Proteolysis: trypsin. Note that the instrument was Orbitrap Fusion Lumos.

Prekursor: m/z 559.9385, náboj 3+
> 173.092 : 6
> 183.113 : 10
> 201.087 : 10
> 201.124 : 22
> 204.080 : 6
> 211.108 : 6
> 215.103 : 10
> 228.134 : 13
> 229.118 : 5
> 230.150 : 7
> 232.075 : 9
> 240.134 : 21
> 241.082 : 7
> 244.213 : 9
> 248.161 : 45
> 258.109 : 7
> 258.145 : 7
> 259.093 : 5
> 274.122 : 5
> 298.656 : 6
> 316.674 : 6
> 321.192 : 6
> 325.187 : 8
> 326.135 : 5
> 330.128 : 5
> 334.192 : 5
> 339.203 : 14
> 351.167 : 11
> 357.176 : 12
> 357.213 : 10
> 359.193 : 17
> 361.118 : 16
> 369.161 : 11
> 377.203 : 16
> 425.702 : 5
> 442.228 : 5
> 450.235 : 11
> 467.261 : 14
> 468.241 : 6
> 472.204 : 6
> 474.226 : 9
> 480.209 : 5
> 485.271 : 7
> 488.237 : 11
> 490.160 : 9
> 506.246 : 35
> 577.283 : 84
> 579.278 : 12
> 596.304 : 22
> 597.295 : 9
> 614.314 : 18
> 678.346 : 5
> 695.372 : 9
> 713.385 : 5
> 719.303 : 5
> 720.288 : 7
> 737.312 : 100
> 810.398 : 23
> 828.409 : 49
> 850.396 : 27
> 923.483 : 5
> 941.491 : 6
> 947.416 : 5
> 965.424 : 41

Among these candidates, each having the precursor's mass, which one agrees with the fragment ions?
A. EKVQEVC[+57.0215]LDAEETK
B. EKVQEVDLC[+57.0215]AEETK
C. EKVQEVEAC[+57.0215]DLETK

Result: B, EKVQEVDLC[+57.0215]AEETK.

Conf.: 99%
Fragment ions: [(173.092, "int AE-CO"), (201.087, "int AE"), (201.124, "int EV-CO"), (204.080, "int C[+57.0215]A-CO"), (211.108, "int EV-H2O"), (215.103, "int VD"), (228.134, "int VQ"), (229.118, "int EV"), (230.150, "a2+"), (232.075, "int C[+57.0215]A"), (240.134, "b2-H2O+"), (241.082, "int EE-H2O"), (248.161, "y2+"), (258.109, "int QE"), (258.145, "b2+"), (259.093, "int EE"), (274.122, "int LC[+57.0215]"), (298.656, "b5-H2O++"), (330.128, "int AEE"), (339.203, "b3-H2O+"), (357.176, "int VQE"), (357.213, "b3+"), (359.193, "y3-H2O+"), (361.118, "int C[+57.0215]AE"), (369.161, "y6++"), (377.203, "y3+"), (425.702, "y7++"), (467.261, "b4-H2O+"), (468.241, "b4-NH3+"), (472.204, "int QEVD"), (474.226, "y12+++"), (485.271, "b4+"), (488.237, "y4-H2O+"), (490.160, "int C[+57.0215]AEE"), (506.246, "y4+"), (577.283, "y5+"), (596.304, "b5-H2O+"), (614.314, "b5+"), (695.372, "b6-H2O+"), (713.385, "b6+"), (719.303, "y6-H2O+"), (720.288, "y6-NH3+"), (737.312, "y6+"), (810.398, "b7-H2O+"), (828.409, "b7+"), (850.396, "y7+"), (923.483, "b8-H2O+"), (941.491, "b8+"), (947.416, "y8-H2O+"), (965.424, "y8+")]